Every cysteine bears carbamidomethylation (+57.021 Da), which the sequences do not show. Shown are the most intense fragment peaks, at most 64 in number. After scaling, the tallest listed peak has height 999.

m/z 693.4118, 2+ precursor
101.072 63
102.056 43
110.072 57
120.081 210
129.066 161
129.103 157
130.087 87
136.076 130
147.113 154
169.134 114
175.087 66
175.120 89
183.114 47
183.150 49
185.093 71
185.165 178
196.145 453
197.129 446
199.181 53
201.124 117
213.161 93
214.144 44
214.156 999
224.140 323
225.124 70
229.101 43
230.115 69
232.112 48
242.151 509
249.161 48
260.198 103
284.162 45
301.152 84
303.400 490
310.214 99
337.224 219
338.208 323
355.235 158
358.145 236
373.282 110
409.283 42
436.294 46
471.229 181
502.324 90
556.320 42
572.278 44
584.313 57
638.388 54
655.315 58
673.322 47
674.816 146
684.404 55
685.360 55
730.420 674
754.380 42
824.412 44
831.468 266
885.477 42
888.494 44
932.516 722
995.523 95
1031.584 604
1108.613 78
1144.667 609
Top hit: QIIVTTPMELLK
Chance of being right: 99%
PTMs: none
Elemental formula: C63H112N14O18S
Monoisotopic mass: 1384.8000 Da
Intensity explained: 69%
Cleavages seen: 9 of 11
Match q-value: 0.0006
Protein: Mitochondrial glutamate carrier 2 (GC1, Q9VGF7)
Species: Drosophila melanogaster
Precursor neutral mass: 1384.809 Da
Order taken from the database: Q1-I2, P7-M8
Annotated peaks:
  214.156 a2
  932.516 y8
  730.420 y6
  1144.667 y10
  1031.584 y9
  242.151 b2
  224.140 b2-18
  338.208 b3-17
  831.468 y7
  358.145 PME internal
  337.224 b3-18
  471.229 PMEL internal
  185.165 IV-28 internal
  355.235 b3
  129.103 y1-18
  147.113 y1
  201.124 VT internal
  373.282 y3
  260.198 y2
  995.523 b9-18
  213.161 IV internal
  502.324 y4
  130.087 y1-17
  1108.613 b10-18
  225.124 b2-17
  101.072 a1
  584.313 PMELL internal
  684.404 parent-18^2
  638.388 b6-18
  183.114 VT-18 internal
  436.294 b4-18
  229.101 PM internal
  102.056 imm E

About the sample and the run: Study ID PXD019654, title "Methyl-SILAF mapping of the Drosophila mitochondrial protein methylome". The biological material was derived from Drosophila melanogaster. The proteins underwent trypsin digestion. Precursors were fragmented using HCD.